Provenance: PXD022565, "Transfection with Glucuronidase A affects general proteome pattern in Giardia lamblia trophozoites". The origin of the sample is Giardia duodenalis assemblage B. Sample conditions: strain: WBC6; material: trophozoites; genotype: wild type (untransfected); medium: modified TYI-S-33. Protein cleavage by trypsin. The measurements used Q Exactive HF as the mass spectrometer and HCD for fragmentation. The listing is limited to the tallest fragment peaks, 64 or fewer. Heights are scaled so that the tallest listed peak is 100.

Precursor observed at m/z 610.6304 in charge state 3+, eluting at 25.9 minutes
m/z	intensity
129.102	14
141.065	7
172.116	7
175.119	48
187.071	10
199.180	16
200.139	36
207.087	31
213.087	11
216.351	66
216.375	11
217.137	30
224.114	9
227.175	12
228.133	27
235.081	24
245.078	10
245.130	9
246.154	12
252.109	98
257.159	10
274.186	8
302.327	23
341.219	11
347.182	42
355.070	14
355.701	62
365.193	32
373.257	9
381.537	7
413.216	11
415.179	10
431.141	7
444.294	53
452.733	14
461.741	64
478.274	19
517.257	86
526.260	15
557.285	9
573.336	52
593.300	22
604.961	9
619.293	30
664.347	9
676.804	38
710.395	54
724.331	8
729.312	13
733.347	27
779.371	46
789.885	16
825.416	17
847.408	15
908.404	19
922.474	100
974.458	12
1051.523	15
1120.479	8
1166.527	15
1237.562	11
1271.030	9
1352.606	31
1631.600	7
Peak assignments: y1 +R at 175.119, y2 +V at 274.186, y3 +V at 373.257, y4 +A at 444.294, y5 +E at 573.336, y6 +H at 710.395, y6²⁺ at 355.701, y7 +D at 825.416, y7²⁺ at 413.216, y8 +P at 922.474, y8²⁺ at 461.741, y9 +E at 1051.523, y9²⁺ at 526.260, y10 +D at 1166.527, y11 +A at 1237.562, y11²⁺ at 619.293, y12 +D at 1352.606, y12²⁺ at 676.804, y13²⁺ +I at 733.347, y14²⁺ +L at 789.885, b2 +HN at 252.109, b3 +L at 365.193, b4 +I at 478.274, b5 +D at 593.300, b6 +A at 664.347, b7 +D at 779.371, b8 +E at 908.404, b10 +PD at 1120.479, b13²⁺ +HEA at 729.312, y2-NH3 at 257.159, y8-H2O²⁺ at 452.733, y9-H2O²⁺ at 517.257, y13-H2O²⁺ at 724.331, b2-NH3 at 235.081, b3-H2O at 347.182, a2 at 224.114, parent-NH3³⁺ at 604.961, int. DA at 187.071, int. LI-CO at 199.180, int. NL-CO at 200.139, int. PD at 213.087, int. LI at 227.175, int. NL at 228.133, int. DE at 245.078, int. NLI at 341.219, int. IDAD at 415.179, int. DADE at 431.141
Match: HNLIDADEPDHEAVVR
Confidence: 70%
Not ruled out: HNLLDADEPDHEAVVR, 30%
I/L variants: identical fragment masses.
Precursor neutral mass: 1828.869 Da